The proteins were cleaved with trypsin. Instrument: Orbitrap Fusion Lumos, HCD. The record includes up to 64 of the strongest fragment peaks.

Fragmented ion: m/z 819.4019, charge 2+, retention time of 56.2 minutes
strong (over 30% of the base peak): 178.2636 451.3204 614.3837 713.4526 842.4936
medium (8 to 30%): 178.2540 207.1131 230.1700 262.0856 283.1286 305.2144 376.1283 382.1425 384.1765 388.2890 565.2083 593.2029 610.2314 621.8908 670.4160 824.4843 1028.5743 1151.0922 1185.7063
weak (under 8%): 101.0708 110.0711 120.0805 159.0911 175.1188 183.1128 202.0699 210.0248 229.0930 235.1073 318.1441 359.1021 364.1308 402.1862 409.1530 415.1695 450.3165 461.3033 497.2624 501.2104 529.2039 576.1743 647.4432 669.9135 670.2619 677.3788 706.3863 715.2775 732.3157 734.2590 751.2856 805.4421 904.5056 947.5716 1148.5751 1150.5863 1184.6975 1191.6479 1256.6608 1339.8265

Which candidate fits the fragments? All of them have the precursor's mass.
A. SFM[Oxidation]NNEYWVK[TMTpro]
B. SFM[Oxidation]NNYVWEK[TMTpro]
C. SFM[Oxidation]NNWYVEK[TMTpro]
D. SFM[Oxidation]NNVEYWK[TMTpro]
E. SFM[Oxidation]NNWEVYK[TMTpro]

Option E.

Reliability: 99%
Labelled peaks:
| m/z | ion |
|---|---|
| 451.3204 | y1+ +K[TMTpro] |
| 614.3837 | y2+ +Y |
| 713.4526 | y3+ +V |
| 842.4936 | y4+ +E |
| 1028.5743 | y5+ +W |
| 1256.6608 | y7+ +NN |
| 235.1073 | b2+ +SF |
| 382.1425 | b3+ +M[Oxidation] |
| 610.2314 | b5+ +NN |
| 824.4843 | y4-H2O+ |
| 318.1441 | b3-CH4SO+ |
| 364.1308 | b3-H2O+ |
| 593.2029 | b5-NH3+ |
| 732.3157 | b6-CH4SO+ |
| 207.1131 | a2+ |
| 229.0930 | int(NN) |
| 262.0856 | int(M[Oxidation]N) |
| 376.1283 | int(M[Oxidation]NN) |
| 409.1530 | int(FM[Oxidation]N) |
| 415.1695 | int(NNW) |
| 120.0805 | imm(F) |
| 159.0911 | imm(W) |
| 305.2144 | cleaved tag |